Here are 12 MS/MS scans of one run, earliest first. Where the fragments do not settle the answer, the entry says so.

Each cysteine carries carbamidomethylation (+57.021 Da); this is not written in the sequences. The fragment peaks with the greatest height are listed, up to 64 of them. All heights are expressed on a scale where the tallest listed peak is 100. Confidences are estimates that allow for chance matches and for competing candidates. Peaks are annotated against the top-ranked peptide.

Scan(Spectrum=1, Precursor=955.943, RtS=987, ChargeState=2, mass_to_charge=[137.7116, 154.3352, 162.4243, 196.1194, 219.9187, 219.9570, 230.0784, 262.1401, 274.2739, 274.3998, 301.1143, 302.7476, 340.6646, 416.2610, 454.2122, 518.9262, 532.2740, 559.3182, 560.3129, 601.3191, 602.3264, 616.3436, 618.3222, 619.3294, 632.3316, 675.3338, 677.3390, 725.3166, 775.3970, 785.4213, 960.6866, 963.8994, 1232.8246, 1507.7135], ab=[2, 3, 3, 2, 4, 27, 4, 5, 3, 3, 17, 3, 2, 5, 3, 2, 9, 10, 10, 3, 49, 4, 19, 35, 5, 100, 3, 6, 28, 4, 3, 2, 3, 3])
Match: not identified
Measured neutral mass: 1909.871 Da

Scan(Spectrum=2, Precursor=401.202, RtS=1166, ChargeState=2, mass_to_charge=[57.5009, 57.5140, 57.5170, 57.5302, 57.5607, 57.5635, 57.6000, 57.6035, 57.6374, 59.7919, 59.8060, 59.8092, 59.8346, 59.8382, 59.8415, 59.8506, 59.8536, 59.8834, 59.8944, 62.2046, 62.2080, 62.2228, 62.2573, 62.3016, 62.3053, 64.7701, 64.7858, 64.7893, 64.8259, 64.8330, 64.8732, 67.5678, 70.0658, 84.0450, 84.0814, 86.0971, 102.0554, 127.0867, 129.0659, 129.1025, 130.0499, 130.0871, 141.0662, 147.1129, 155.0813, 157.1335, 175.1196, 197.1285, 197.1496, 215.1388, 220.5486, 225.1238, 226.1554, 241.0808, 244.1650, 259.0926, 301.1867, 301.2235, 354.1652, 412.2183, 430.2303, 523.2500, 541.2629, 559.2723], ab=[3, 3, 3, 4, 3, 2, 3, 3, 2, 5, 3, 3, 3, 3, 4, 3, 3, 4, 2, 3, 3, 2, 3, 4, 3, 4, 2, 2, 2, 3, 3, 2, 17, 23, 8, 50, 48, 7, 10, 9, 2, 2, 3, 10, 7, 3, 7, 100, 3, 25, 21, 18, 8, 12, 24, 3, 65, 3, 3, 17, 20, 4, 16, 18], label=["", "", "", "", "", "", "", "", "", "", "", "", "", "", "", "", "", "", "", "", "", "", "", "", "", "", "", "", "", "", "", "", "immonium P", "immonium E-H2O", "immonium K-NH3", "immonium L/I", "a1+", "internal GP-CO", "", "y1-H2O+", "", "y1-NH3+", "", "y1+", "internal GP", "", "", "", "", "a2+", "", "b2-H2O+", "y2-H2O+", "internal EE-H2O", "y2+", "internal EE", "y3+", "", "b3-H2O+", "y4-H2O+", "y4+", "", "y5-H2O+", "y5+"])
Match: ELEEGPK - 95%
Calculated monoisotopic mass: 800.3916 Da
Measured neutral mass: 800.389 Da

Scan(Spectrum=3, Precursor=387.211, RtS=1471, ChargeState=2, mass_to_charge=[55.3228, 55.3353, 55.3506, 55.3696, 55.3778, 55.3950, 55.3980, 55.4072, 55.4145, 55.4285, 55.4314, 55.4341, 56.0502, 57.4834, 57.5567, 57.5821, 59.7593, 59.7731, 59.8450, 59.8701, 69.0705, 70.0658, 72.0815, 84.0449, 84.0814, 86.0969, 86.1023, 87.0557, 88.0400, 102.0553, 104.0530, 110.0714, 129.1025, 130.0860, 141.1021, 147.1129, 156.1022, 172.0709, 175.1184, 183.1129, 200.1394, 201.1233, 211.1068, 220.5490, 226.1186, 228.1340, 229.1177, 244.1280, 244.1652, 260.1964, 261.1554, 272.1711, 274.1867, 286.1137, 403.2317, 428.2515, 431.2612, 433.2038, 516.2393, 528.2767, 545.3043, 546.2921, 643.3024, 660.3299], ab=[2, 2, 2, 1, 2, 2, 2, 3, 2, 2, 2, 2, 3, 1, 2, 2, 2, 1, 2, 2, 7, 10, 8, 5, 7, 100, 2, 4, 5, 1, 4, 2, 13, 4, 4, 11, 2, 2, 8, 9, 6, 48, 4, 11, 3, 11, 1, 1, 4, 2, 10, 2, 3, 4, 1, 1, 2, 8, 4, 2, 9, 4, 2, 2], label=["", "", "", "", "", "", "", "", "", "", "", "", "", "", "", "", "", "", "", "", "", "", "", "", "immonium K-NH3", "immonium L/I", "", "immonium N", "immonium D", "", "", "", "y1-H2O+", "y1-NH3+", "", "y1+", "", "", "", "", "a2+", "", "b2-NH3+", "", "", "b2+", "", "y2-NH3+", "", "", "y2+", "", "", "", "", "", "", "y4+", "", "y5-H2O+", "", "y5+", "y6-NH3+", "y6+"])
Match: INLGDNK - 90%
Calculated monoisotopic mass: 772.4079 Da
Measured neutral mass: 772.407 Da

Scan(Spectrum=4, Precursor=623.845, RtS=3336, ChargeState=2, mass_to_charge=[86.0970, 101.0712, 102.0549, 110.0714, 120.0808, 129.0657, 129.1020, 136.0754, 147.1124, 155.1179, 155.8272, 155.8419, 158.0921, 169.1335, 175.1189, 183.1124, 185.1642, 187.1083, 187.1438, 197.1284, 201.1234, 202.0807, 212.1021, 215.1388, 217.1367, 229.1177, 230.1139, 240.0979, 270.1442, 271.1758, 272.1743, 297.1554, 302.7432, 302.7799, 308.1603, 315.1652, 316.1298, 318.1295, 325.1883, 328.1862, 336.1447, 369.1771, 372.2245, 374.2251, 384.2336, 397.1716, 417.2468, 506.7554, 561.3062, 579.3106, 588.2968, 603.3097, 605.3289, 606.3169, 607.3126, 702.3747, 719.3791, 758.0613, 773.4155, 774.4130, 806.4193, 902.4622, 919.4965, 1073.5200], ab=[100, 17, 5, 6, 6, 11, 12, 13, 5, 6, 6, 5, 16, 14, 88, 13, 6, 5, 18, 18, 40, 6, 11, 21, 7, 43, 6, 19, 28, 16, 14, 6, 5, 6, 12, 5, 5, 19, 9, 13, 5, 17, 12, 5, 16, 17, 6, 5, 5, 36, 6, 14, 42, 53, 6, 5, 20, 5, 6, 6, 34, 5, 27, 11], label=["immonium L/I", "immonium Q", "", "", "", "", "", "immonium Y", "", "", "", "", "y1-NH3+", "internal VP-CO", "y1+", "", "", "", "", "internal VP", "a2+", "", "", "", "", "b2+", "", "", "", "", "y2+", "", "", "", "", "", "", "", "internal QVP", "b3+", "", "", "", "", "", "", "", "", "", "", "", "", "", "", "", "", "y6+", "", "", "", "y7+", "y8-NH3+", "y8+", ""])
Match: DLVLSGYQVPR - 80%
Measured neutral mass: 1245.675 Da

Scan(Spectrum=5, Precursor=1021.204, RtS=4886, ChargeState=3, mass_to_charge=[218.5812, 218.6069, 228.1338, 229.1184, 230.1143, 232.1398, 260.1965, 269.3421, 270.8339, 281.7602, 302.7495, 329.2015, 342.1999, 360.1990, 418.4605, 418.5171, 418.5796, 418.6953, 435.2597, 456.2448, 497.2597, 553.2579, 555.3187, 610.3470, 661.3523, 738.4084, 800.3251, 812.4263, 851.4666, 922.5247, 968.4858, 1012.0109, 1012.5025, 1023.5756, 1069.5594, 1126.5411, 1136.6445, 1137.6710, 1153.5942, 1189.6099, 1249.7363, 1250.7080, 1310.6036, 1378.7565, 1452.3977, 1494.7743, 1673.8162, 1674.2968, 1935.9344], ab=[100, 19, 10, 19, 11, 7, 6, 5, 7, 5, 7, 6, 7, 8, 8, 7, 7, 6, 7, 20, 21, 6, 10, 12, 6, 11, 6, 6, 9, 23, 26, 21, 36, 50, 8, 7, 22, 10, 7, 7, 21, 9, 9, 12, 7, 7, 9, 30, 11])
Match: none found
Measured neutral mass: 3060.590 Da

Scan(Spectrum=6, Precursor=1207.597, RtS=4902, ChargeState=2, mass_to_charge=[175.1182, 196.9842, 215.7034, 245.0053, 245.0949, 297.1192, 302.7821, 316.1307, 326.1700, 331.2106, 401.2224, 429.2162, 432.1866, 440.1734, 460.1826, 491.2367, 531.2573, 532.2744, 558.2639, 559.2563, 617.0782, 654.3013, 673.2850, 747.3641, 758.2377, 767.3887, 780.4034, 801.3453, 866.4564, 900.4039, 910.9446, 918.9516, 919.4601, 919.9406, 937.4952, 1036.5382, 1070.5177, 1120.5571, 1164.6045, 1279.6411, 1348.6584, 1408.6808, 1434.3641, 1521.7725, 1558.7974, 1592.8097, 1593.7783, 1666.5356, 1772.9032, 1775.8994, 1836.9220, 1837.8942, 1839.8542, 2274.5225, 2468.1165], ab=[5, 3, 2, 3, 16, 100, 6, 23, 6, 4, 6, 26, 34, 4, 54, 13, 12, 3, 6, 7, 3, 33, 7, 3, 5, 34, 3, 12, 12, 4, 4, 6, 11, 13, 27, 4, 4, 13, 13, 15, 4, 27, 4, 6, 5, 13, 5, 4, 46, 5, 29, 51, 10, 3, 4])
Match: not identified
Measured neutral mass: 2413.179 Da

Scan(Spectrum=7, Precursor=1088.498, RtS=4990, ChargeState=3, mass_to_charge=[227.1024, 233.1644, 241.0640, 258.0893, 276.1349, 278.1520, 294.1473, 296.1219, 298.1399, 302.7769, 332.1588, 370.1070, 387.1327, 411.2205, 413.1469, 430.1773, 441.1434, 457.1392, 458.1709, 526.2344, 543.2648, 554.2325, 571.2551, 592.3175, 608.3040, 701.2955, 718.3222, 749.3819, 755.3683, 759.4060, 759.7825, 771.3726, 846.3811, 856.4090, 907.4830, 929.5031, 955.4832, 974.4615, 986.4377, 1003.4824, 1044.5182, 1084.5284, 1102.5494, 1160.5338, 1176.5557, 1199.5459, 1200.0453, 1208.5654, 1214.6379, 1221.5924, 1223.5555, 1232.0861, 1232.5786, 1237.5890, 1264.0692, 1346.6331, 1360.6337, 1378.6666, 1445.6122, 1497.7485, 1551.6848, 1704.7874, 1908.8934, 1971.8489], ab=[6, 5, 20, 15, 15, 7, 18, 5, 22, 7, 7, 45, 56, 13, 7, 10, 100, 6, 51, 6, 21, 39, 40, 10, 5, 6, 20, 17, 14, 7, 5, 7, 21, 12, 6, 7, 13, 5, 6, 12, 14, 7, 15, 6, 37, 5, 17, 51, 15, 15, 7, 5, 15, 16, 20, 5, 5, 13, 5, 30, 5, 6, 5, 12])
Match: no reliable match
Measured neutral mass: 3262.472 Da

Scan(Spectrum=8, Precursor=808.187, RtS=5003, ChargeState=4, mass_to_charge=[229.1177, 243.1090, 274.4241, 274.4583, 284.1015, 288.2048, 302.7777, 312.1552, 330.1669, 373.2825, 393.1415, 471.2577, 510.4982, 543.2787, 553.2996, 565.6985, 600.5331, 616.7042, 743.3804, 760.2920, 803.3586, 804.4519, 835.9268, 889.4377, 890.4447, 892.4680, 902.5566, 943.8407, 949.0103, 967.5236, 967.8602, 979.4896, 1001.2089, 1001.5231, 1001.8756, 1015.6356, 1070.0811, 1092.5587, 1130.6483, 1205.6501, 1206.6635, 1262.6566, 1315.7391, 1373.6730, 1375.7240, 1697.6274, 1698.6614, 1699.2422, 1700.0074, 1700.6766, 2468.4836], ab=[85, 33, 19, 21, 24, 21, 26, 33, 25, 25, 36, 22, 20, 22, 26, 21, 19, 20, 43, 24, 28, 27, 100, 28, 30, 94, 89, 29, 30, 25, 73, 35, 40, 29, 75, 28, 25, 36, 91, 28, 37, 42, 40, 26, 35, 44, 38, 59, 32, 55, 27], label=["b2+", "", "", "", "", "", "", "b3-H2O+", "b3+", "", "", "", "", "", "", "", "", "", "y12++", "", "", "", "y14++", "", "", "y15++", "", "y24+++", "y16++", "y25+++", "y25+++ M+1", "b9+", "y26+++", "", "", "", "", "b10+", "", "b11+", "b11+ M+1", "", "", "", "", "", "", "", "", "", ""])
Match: DLTAEQLAHLLQLINAIQDFHKDELNVK - 90%
Calculated monoisotopic mass: 3228.7143 Da
Measured neutral mass: 3228.719 Da

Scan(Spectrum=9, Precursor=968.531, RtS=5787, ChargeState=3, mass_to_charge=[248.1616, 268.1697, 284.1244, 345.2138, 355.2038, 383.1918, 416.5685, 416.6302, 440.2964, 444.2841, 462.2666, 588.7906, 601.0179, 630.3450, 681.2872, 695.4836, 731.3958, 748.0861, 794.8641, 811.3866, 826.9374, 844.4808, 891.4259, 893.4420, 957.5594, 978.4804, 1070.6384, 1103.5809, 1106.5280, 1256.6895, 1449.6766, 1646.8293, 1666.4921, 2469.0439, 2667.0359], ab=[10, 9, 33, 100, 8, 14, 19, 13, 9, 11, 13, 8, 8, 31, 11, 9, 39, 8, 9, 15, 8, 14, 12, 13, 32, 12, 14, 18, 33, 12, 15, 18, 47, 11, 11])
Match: no reliable match
Measured neutral mass: 2902.571 Da

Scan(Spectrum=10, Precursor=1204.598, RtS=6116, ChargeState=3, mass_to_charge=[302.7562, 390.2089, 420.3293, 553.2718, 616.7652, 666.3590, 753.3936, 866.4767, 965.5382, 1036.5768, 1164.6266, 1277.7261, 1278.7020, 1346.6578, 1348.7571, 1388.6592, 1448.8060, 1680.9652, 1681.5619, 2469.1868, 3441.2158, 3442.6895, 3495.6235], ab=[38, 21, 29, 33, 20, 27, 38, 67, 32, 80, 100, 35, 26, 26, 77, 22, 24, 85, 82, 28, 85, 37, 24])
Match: no confident match
Measured neutral mass: 3610.772 Da

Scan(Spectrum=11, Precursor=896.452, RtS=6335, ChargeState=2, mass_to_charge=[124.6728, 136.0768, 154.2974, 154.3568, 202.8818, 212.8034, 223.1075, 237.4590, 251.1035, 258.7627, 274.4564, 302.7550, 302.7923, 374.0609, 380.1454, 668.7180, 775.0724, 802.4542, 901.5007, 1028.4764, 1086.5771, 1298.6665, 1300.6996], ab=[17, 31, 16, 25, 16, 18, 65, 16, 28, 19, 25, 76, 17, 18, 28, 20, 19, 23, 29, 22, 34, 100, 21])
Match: no confident match
Measured neutral mass: 1790.889 Da

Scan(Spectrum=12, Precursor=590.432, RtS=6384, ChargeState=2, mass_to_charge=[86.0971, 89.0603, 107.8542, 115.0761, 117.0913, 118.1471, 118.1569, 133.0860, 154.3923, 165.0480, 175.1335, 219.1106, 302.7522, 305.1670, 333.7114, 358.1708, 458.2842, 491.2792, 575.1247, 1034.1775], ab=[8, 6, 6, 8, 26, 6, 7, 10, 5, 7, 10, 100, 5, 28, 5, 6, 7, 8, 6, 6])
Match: no peptide assigned
Measured neutral mass: 1178.849 Da

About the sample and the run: Organism of origin: Drosophila melanogaster. Sample conditions: material: flight muscle. The sample was digested using trypsin. Tandem mass spectra were obtained on Q Exactive HF by means of HCD fragmentation.